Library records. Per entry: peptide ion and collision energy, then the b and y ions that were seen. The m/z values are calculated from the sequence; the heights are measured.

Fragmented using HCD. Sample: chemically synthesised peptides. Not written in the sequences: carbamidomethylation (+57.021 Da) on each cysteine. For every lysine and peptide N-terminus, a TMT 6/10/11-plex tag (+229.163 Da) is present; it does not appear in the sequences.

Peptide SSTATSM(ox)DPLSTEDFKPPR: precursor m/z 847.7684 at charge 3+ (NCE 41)
175.1190 : 45 (y1)
272.1717 : 12 (y2)
317.2022 : 30 (b1)
369.2245 : 100 (y3)
404.2343 : 39 (b2)
437.2790 : 80 (y5++)
494.7925 : 11 (y6++)
505.2820 : 47 (b3)
559.3138 : 12 (y7++)
576.3190 : 78 (b4)
609.8376 : 11 (y8++)
653.3536 : 21 (y9++)
677.3668 : 62 (b5)
726.4824 : 10 (y4)
758.4221 : 90 (y11++)
764.3987 : 42 (b6)
873.5508 : 45 (y5)
988.5778 : 22 (y6)
1026.4611 : 12 (b8)
1305.7001 : 19 (y9)

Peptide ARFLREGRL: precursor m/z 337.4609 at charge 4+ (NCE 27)
229.1579 : 86 (b2++)
291.8589 : 29 (b5+++)
301.2073 : 29 (b1)
302.6920 : 43 (b3++)
315.6877 : 43 (y5++)
345.2245 : 86 (y3)
353.8802 : 14 (b7+++)
359.2341 : 43 (b4++)
372.2298 : 86 (y6++)
445.7640 : 100 (y7++)
474.2671 : 57 (y4)

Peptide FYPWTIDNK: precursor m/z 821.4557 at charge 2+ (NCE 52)
376.2757 : 11 (y1)
377.2386 : 100 (b1)
490.3187 : 23 (y2)
540.3019 : 24 (b2)
605.3456 : 7 (y3)
637.3547 : 1 (b3)
718.4297 : 2 (y4)
819.4774 : 3 (y5)

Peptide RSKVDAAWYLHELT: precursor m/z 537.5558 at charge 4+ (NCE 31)
120.0655 : 7 (y1)
233.1496 : 9 (y2)
348.8904 : 69 (b5+++)
362.1922 : 3 (y3)
372.5694 : 4 (b6+++)
396.2485 : 5 (b7+++)
458.2749 : 12 (b8+++)
481.2425 : 1 (y7++)
499.2511 : 5 (y4)
512.6293 : 47 (b9+++)
522.8319 : 8 (b5++)
550.3240 : 100 (b10+++)
593.8691 : 8 (b7++)
596.0103 : 30 (b11+++)
612.3351 : 2 (y5)
639.0245 : 38 (b12+++)
686.9087 : 13 (b8++)
768.4404 : 37 (b9++)
775.3985 : 2 (y6)
824.9824 : 26 (b10++)
961.4778 : 2 (y7)
1103.5520 : 3 (y9)

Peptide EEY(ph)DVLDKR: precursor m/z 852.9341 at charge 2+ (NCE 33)
175.1190 : 9 (y1)
359.2128 : 11 (b1)
430.2818 : 2 (y5++)
488.2554 : 8 (b2)
532.3768 : 100 (y2)
647.4038 : 6 (y3)
673.8314 : 4 (y8++)
731.2850 : 2 (b3)
760.4879 : 3 (y4)
765.8783 : 6 (b8++)
846.3120 : 27 (b4)
859.5563 : 19 (y5)
945.3804 : 7 (b5)
974.5832 : 2 (y6)
1058.4645 : 6 (b6)
1173.4915 : 59 (b7)
1217.6129 : 3 (y7)
1346.6555 : 3 (y8)
1530.7493 : 5 (b8)

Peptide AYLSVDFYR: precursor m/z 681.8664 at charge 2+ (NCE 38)
175.1190 : 76 (y1)
301.2073 : 45 (b1)
464.2707 : 36 (b2)
485.2507 : 100 (y3)
577.3547 : 19 (b3)
664.3867 : 39 (b4)
763.4551 : 9 (b5)
786.3781 : 10 (y6)
878.4821 : 73 (b6)
899.4622 : 9 (y7)
1025.5505 : 18 (b7)
1062.5255 : 17 (y8)